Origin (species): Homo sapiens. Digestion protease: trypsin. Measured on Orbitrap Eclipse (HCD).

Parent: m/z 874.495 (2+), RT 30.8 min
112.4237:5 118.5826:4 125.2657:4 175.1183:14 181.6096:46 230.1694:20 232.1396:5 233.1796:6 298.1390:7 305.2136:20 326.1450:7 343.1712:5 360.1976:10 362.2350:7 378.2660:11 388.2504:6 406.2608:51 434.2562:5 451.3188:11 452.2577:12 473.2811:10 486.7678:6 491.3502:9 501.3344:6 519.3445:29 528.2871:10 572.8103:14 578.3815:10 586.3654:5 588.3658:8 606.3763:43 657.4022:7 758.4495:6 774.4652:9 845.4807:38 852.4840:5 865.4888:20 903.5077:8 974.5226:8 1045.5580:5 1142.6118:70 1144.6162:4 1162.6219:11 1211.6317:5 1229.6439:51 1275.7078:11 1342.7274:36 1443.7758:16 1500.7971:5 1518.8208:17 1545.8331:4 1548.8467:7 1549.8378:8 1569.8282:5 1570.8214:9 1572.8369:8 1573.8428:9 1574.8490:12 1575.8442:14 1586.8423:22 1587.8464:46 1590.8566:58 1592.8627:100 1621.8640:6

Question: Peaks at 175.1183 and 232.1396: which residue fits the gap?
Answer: A difference of 57.0213 is observed; it matches glycine (G), residue mass 57.0215.

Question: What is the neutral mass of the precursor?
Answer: Result 1746.975 Da; calc: (m/z − 1.00728) × 2.

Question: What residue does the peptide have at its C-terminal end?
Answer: It is arginine (R).

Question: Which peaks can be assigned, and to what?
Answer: 175.12 = y1; 232.14 = y2; 360.20 = y3; 473.28 = y4; 586.37 = y5; 657.40 = y6; 758.45 = y7; 845.48 = y8; 974.52 = y9; 1045.56 = y10; 1142.61 = y11; 1229.64 = y12; 1342.73 = y13; 406.26 = b1; 519.34 = b2; 606.38 = b3; 774.47 = b5; 903.51 = b6; 1162.62 = b9; 1275.71 = b10; 343.17 = y3-NH3; 1211.63 = y12-H2O; 501.33 = b2-H2O; 588.37 = b3-H2O; 1144.62 = b9-H2O; 378.27 = a1; 491.35 = a2; 578.38 = a3; 865.49 = prec-H2O^2; 298.14 = int(PAE); 305.21 = tag ion

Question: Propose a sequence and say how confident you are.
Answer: {"(tmtpro)-TISPAESTALLQGR": "very strong, 99%"}

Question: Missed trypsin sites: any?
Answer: Zero.

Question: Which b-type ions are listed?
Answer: b1, b2, b3, b5, b6, b9 and b10.

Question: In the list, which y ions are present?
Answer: y1, y2, y3, y4, y5, y6, y7, y8, y9, y10, y11, y12 and y13.

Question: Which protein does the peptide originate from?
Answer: Centromere protein C (CENPC, Q03188), residues 331 to 344.